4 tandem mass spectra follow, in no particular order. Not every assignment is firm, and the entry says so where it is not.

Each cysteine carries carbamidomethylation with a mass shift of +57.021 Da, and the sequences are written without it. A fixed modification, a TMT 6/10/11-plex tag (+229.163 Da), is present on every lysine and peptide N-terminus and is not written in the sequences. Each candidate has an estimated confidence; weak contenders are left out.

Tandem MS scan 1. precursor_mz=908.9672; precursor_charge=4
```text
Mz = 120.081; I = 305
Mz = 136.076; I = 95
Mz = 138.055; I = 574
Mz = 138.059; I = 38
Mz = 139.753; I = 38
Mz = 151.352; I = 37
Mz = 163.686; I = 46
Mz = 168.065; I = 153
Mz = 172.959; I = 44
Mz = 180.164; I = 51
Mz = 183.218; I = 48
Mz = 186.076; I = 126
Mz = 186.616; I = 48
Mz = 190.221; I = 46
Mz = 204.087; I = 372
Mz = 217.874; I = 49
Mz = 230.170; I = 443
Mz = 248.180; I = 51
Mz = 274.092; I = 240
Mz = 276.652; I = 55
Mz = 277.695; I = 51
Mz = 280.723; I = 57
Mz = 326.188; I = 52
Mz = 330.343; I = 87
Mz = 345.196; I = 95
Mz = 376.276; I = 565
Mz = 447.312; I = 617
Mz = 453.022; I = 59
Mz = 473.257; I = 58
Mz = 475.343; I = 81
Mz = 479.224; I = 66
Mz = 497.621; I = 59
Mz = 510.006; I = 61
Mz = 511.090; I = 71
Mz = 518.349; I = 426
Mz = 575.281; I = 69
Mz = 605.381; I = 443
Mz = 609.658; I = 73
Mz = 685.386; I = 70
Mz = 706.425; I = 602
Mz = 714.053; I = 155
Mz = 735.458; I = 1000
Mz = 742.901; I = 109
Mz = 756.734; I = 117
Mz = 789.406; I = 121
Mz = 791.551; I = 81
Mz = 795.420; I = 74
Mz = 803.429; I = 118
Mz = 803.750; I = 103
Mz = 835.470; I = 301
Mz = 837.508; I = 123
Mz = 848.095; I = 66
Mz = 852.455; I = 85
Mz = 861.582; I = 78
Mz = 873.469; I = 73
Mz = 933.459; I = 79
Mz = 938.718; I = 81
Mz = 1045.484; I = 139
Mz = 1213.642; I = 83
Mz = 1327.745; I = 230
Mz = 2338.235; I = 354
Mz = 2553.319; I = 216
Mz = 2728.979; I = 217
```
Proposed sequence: DQKLS[Phospho]ELDDRADALQAGASQFETSAAK
P(correct): 0.90
Ions assigned:
```text
Mz = 120.081; I = 305; ann = immonium F
Mz = 136.076; I = 95; ann = ?
Mz = 138.055; I = 574; ann = ?
Mz = 138.059; I = 38; ann = ?
Mz = 139.753; I = 38; ann = ?
Mz = 151.352; I = 37; ann = ?
Mz = 163.686; I = 46; ann = ?
Mz = 168.065; I = 153; ann = ?
Mz = 172.959; I = 44; ann = ?
Mz = 180.164; I = 51; ann = ?
Mz = 183.218; I = 48; ann = ?
Mz = 186.076; I = 126; ann = ?
Mz = 186.616; I = 48; ann = ?
Mz = 190.221; I = 46; ann = ?
Mz = 204.087; I = 372; ann = ?
Mz = 217.874; I = 49; ann = ?
Mz = 230.170; I = 443; ann = cleaved tag
Mz = 248.180; I = 51; ann = ?
Mz = 274.092; I = 240; ann = ?
Mz = 276.652; I = 55; ann = ?
Mz = 277.695; I = 51; ann = ?
Mz = 280.723; I = 57; ann = ?
Mz = 326.188; I = 52; ann = ?
Mz = 330.343; I = 87; ann = ?
Mz = 345.196; I = 95; ann = b1
Mz = 376.276; I = 565; ann = y1
Mz = 447.312; I = 617; ann = y2
Mz = 453.022; I = 59; ann = ?
Mz = 473.257; I = 58; ann = b2
Mz = 475.343; I = 81; ann = ?
Mz = 479.224; I = 66; ann = ?
Mz = 497.621; I = 59; ann = ?
Mz = 510.006; I = 61; ann = ?
Mz = 511.090; I = 71; ann = ?
Mz = 518.349; I = 426; ann = y3
Mz = 575.281; I = 69; ann = ?
Mz = 605.381; I = 443; ann = y4
Mz = 609.658; I = 73; ann = ?
Mz = 685.386; I = 70; ann = b8-H3PO4²⁺
Mz = 706.425; I = 602; ann = y5
Mz = 714.053; I = 155; ann = ?
Mz = 735.458; I = 1000; ann = ?
Mz = 742.901; I = 109; ann = b9-H3PO4²⁺
Mz = 756.734; I = 117; ann = ?
Mz = 789.406; I = 121; ann = ?
Mz = 791.551; I = 81; ann = ?
Mz = 795.420; I = 74; ann = ?
Mz = 803.429; I = 118; ann = ?
Mz = 803.750; I = 103; ann = ?
Mz = 835.470; I = 301; ann = y6
Mz = 837.508; I = 123; ann = ?
Mz = 848.095; I = 66; ann = ?
Mz = 852.455; I = 85; ann = ?
Mz = 861.582; I = 78; ann = ?
Mz = 873.469; I = 73; ann = ?
Mz = 933.459; I = 79; ann = b21³⁺
Mz = 938.718; I = 81; ann = ?
Mz = 1045.484; I = 139; ann = ?
Mz = 1213.642; I = 83; ann = ?
Mz = 1327.745; I = 230; ann = ?
Mz = 2338.235; I = 354; ann = b18-H3PO4
Mz = 2553.319; I = 216; ann = b20-H3PO4
Mz = 2728.979; I = 217; ann = ?
```

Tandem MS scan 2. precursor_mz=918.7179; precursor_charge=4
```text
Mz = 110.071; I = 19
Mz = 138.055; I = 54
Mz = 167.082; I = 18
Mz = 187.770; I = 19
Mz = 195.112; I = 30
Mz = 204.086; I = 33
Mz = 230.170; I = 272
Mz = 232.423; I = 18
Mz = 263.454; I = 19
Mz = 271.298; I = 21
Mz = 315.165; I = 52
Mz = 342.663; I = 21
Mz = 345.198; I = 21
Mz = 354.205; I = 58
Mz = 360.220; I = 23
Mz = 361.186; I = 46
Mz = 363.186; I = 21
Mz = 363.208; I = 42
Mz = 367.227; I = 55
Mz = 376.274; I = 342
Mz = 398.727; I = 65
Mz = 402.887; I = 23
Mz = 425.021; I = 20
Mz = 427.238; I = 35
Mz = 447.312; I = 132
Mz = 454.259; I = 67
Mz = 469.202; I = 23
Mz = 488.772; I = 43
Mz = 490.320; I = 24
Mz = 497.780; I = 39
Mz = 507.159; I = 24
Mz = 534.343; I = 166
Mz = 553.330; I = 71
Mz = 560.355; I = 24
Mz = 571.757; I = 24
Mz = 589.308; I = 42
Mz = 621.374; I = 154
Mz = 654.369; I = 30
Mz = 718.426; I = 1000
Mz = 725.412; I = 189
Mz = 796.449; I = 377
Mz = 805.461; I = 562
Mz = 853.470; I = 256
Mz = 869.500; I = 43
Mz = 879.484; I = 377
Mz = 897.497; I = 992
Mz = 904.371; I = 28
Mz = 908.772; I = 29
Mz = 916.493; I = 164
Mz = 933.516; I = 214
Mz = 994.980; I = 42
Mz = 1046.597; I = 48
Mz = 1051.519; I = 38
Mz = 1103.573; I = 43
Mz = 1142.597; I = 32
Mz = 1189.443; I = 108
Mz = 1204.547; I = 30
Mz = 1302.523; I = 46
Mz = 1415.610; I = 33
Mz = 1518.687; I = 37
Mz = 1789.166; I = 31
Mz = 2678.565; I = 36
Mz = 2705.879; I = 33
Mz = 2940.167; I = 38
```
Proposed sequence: HSVTAATPPPS[Phospho]PTSGESGDLLSNLLQSPSSAK
P(correct): 0.50
Competing matches: HSVTAATPPPSPTSGESGDLLS[Phospho]NLLQSPSSAK (confidence 0.15); HSVTAATPPPSPTSGES[Phospho]GDLLSNLLQSPSSAK (confidence 0.15); HSVTAATPPPSPTS[Phospho]GESGDLLSNLLQSPSSAK (confidence 0.10)
Too few site-determining ions to place the modification firmly.
Ions assigned for the first candidate:
```text
Mz = 110.071; I = 19; ann = immonium H
Mz = 138.055; I = 54; ann = ?
Mz = 167.082; I = 18; ann = ?
Mz = 187.770; I = 19; ann = ?
Mz = 195.112; I = 30; ann = internal-PP
Mz = 204.086; I = 33; ann = ?
Mz = 230.170; I = 272; ann = cleaved tag
Mz = 232.423; I = 18; ann = ?
Mz = 263.454; I = 19; ann = ?
Mz = 271.298; I = 21; ann = ?
Mz = 315.165; I = 52; ann = internal-LSN
Mz = 342.663; I = 21; ann = ?
Mz = 345.198; I = 21; ann = ?
Mz = 354.205; I = 58; ann = b5-H2O²⁺
Mz = 360.220; I = 23; ann = ?
Mz = 361.186; I = 46; ann = ?
Mz = 363.186; I = 21; ann = ?
Mz = 363.208; I = 42; ann = b5²⁺
Mz = 367.227; I = 55; ann = b1
Mz = 376.274; I = 342; ann = y1
Mz = 398.727; I = 65; ann = b6²⁺
Mz = 402.887; I = 23; ann = ?
Mz = 425.021; I = 20; ann = ?
Mz = 427.238; I = 35; ann = ?
Mz = 447.312; I = 132; ann = y2
Mz = 454.259; I = 67; ann = b2
Mz = 469.202; I = 23; ann = ?
Mz = 488.772; I = 43; ann = b8-H2O²⁺
Mz = 490.320; I = 24; ann = ?
Mz = 497.780; I = 39; ann = b8²⁺
Mz = 507.159; I = 24; ann = ?
Mz = 534.343; I = 166; ann = y3
Mz = 553.330; I = 71; ann = b3
Mz = 560.355; I = 24; ann = ?
Mz = 571.757; I = 24; ann = ?
Mz = 589.308; I = 42; ann = ?
Mz = 621.374; I = 154; ann = y4
Mz = 654.369; I = 30; ann = b4
Mz = 718.426; I = 1000; ann = y5
Mz = 725.412; I = 189; ann = b5
Mz = 796.449; I = 377; ann = b6
Mz = 805.461; I = 562; ann = y6
Mz = 853.470; I = 256; ann = ?
Mz = 869.500; I = 43; ann = a7
Mz = 879.484; I = 377; ann = b7-H2O
Mz = 897.497; I = 992; ann = b7
Mz = 904.371; I = 28; ann = ?
Mz = 908.772; I = 29; ann = ?
Mz = 916.493; I = 164; ann = y7-NH3
Mz = 933.516; I = 214; ann = y7
Mz = 994.980; I = 42; ann = ?
Mz = 1046.597; I = 48; ann = y8
Mz = 1051.519; I = 38; ann = ?
Mz = 1103.573; I = 43; ann = ?
Mz = 1142.597; I = 32; ann = ?
Mz = 1189.443; I = 108; ann = ?
Mz = 1204.547; I = 30; ann = ?
Mz = 1302.523; I = 46; ann = ?
Mz = 1415.610; I = 33; ann = ?
Mz = 1518.687; I = 37; ann = ?
Mz = 1789.166; I = 31; ann = ?
Mz = 2678.565; I = 36; ann = ?
Mz = 2705.879; I = 33; ann = ?
Mz = 2940.167; I = 38; ann = ?
```

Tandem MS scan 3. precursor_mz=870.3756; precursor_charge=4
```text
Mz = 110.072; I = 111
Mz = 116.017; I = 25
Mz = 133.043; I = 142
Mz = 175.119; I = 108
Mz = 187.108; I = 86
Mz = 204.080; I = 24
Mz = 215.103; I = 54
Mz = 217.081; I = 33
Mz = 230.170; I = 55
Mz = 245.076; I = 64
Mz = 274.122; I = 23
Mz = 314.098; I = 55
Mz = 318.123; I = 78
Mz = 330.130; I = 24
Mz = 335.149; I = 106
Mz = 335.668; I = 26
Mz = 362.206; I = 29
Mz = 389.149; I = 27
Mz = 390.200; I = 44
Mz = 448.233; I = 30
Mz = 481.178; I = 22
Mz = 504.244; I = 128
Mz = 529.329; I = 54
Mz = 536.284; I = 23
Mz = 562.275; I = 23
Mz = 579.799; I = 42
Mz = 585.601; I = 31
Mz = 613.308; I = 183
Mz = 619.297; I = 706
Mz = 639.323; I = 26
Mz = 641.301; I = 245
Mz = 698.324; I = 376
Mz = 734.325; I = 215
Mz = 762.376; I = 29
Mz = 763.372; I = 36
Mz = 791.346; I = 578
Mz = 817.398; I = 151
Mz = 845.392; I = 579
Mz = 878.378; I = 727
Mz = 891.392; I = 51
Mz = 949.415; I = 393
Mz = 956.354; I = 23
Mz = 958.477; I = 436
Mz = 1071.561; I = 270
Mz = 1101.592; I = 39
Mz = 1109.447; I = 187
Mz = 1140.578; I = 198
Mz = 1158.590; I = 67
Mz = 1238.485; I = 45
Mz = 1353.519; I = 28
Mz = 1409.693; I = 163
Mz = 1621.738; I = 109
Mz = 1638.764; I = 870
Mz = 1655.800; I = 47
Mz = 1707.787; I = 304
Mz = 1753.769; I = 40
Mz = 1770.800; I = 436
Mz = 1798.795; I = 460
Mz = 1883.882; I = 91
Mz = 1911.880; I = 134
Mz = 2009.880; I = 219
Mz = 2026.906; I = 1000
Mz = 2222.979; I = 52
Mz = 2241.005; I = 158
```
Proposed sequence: CNHGFILSHNNDCIDVDECASGNGNLCR isolated at M+1
P(correct): 0.90
Ions assigned:
```text
Mz = 110.072; I = 111; ann = immonium H
Mz = 116.017; I = 25; ann = ?
Mz = 133.043; I = 142; ann = immonium C(cam)
Mz = 175.119; I = 108; ann = y1
Mz = 187.108; I = 86; ann = internal-DV-CO
Mz = 204.080; I = 24; ann = ?
Mz = 215.103; I = 54; ann = internal-DV
Mz = 217.081; I = 33; ann = internal-DE-CO
Mz = 230.170; I = 55; ann = cleaved tag
Mz = 245.076; I = 64; ann = internal-DE
Mz = 274.122; I = 23; ann = internal-CI
Mz = 314.098; I = 55; ann = ?
Mz = 318.123; I = 78; ann = y2-NH3
Mz = 330.130; I = 24; ann = internal-DVD
Mz = 335.149; I = 106; ann = y2
Mz = 335.668; I = 26; ann = ?
Mz = 362.206; I = 29; ann = a1
Mz = 389.149; I = 27; ann = internal-DCI
Mz = 390.200; I = 44; ann = b1
Mz = 448.233; I = 30; ann = y3
Mz = 481.178; I = 22; ann = internal-HNND
Mz = 504.244; I = 128; ann = b2
Mz = 529.329; I = 54; ann = ?
Mz = 536.284; I = 23; ann = b7²⁺
Mz = 562.275; I = 23; ann = y4
Mz = 579.799; I = 42; ann = b8²⁺
Mz = 585.601; I = 31; ann = ?
Mz = 613.308; I = 183; ann = a3
Mz = 619.297; I = 706; ann = y5
Mz = 639.323; I = 26; ann = b9-H2O²⁺
Mz = 641.301; I = 245; ann = b3
Mz = 698.324; I = 376; ann = b4
Mz = 734.325; I = 215; ann = ?
Mz = 762.376; I = 29; ann = b11²⁺
Mz = 763.372; I = 36; ann = ?
Mz = 791.346; I = 578; ann = ?
Mz = 817.398; I = 151; ann = a5
Mz = 845.392; I = 579; ann = b5
Mz = 878.378; I = 727; ann = y23³⁺
Mz = 891.392; I = 51; ann = b13-NH3²⁺
Mz = 949.415; I = 393; ann = ?
Mz = 956.354; I = 23; ann = ?
Mz = 958.477; I = 436; ann = b6
Mz = 1071.561; I = 270; ann = b7
Mz = 1101.592; I = 39; ann = ?
Mz = 1109.447; I = 187; ann = ?
Mz = 1140.578; I = 198; ann = b8-H2O
Mz = 1158.590; I = 67; ann = b8
Mz = 1238.485; I = 45; ann = ?
Mz = 1353.519; I = 28; ann = ?
Mz = 1409.693; I = 163; ann = b10
Mz = 1621.738; I = 109; ann = b12-NH3
Mz = 1638.764; I = 870; ann = b12
Mz = 1655.800; I = 47; ann = ?
Mz = 1707.787; I = 304; ann = ?
Mz = 1753.769; I = 40; ann = ?
Mz = 1770.800; I = 436; ann = a13
Mz = 1798.795; I = 460; ann = b13
Mz = 1883.882; I = 91; ann = a14
Mz = 1911.880; I = 134; ann = b14
Mz = 2009.880; I = 219; ann = b15-NH3
Mz = 2026.906; I = 1000; ann = b15
Mz = 2222.979; I = 52; ann = b17-H2O
Mz = 2241.005; I = 158; ann = b17
```

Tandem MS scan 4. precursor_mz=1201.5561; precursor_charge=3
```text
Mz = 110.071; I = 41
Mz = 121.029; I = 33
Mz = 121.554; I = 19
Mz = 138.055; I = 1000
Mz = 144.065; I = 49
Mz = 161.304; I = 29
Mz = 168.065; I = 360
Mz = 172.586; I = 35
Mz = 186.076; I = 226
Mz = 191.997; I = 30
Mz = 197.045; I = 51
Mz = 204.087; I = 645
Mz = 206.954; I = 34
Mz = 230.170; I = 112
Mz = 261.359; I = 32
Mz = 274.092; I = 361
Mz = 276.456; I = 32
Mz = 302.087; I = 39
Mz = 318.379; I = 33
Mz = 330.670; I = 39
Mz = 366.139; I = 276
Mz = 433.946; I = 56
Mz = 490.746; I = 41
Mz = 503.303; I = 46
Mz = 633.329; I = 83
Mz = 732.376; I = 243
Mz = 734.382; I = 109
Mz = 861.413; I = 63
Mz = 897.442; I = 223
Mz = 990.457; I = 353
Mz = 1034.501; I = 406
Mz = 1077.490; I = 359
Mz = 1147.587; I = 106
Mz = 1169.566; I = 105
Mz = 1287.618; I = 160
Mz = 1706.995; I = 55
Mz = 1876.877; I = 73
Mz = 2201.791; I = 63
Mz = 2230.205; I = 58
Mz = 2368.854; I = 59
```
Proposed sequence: TATNDEESPLSVSS[Phospho]PEGTGTWLHYTSGVGTGR
P(correct): 0.45
Competing matches: TATNDEESPLSVS[Phospho]SPEGTGTWLHYTSGVGTGR (confidence 0.15); TATNDEESPLSVSSPEGT[Phospho]GTWLHYTSGVGTGR (confidence 0.10); TATNDEESPLSVSSPEGTGT[Phospho]WLHYTSGVGTGR (confidence 0.10); other (confidence 0.20)
Too few site-determining ions to place the modification firmly.
Ions assigned for the first candidate:
```text
Mz = 110.071; I = 41; ann = immonium H
Mz = 121.029; I = 33; ann = ?
Mz = 121.554; I = 19; ann = ?
Mz = 138.055; I = 1000; ann = ?
Mz = 144.065; I = 49; ann = ?
Mz = 161.304; I = 29; ann = ?
Mz = 168.065; I = 360; ann = ?
Mz = 172.586; I = 35; ann = ?
Mz = 186.076; I = 226; ann = ?
Mz = 191.997; I = 30; ann = ?
Mz = 197.045; I = 51; ann = ?
Mz = 204.087; I = 645; ann = ?
Mz = 206.954; I = 34; ann = ?
Mz = 230.170; I = 112; ann = cleaved tag
Mz = 261.359; I = 32; ann = ?
Mz = 274.092; I = 361; ann = ?
Mz = 276.456; I = 32; ann = ?
Mz = 302.087; I = 39; ann = ?
Mz = 318.379; I = 33; ann = ?
Mz = 330.670; I = 39; ann = ?
Mz = 366.139; I = 276; ann = ?
Mz = 433.946; I = 56; ann = ?
Mz = 490.746; I = 41; ann = ?
Mz = 503.303; I = 46; ann = b3
Mz = 633.329; I = 83; ann = y7
Mz = 732.376; I = 243; ann = b5
Mz = 734.382; I = 109; ann = y8
Mz = 861.413; I = 63; ann = b6
Mz = 897.442; I = 223; ann = y9
Mz = 990.457; I = 353; ann = b7
Mz = 1034.501; I = 406; ann = y10
Mz = 1077.490; I = 359; ann = b8
Mz = 1147.587; I = 106; ann = y11
Mz = 1169.566; I = 105; ann = ?
Mz = 1287.618; I = 160; ann = b10
Mz = 1706.995; I = 55; ann = ?
Mz = 1876.877; I = 73; ann = ?
Mz = 2201.791; I = 63; ann = ?
Mz = 2230.205; I = 58; ann = ?
Mz = 2368.854; I = 59; ann = ?
```

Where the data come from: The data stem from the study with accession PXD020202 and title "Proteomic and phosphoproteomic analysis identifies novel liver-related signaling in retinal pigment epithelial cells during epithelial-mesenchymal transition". This one is from Homo sapiens. Urea lysis, reduction/alkylation, trypsin digestion, TMT 10-plex labelling, high-pH reversed-phase fractionation (24 global, 12 Fe3+-IMAC phospho fractions), nano C18 LC on Q Exactive, data-dependent HCD top 12. Cleaved with trypsin. The spectra were recorded on Q Exactive. These are deconvoluted peaks, so an ion of higher charge, the precursor included, can appear at its 1+ m/z.